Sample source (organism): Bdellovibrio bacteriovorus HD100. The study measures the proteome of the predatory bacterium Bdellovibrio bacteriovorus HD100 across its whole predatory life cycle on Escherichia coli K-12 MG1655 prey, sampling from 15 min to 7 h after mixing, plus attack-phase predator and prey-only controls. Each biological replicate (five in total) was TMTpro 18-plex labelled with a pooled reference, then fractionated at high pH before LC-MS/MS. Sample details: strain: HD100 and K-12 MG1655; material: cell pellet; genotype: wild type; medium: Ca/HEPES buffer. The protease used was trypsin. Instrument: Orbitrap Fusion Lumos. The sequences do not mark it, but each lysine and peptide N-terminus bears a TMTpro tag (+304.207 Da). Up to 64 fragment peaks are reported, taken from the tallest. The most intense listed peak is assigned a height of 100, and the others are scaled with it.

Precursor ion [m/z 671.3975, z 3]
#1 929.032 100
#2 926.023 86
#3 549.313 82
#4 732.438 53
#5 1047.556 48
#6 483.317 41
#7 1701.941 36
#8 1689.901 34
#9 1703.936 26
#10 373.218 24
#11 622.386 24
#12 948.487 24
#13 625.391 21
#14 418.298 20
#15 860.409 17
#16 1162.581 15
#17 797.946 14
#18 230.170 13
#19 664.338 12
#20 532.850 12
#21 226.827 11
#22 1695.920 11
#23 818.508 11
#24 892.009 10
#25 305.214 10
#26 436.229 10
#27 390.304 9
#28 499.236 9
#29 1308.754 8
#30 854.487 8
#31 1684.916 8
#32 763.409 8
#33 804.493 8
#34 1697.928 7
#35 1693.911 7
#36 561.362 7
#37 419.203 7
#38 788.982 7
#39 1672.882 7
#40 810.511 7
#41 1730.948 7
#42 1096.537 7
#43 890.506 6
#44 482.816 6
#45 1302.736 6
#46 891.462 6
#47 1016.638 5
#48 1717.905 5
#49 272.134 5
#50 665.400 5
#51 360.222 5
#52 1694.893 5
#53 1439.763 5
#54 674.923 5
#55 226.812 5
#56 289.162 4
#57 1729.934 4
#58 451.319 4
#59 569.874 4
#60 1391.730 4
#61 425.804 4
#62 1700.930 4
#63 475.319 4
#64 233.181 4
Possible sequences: {"IKDVGQVDIFGGR": "65%", "LKDVGQVDIFGGR": "35%"}
Observed mass: 2011.171 Da
Annotated peaks (first sequence): 272.13 (y3-NH3) | 289.16 (y3) | 305.21 (tag ion) | 390.30 (a1) | 418.30 (b1) | 419.20 (y4-NH3) | 425.80 (b2²⁺) | 436.23 (y4) | 483.32 (b3²⁺) | 532.85 (b4²⁺) | 549.31 (y5) | 561.36 (b5²⁺) | 625.39 (b6²⁺) | 664.34 (y6) | 665.40 (prec-H2O³⁺) | 674.92 (b7²⁺) | 732.44 (b8²⁺) | 763.41 (y7) | 788.98 (b9²⁺) | 797.95 (y12²⁺) | 891.46 (y8) | 948.49 (y9) | 1047.56 (y10) | 1162.58 (y11)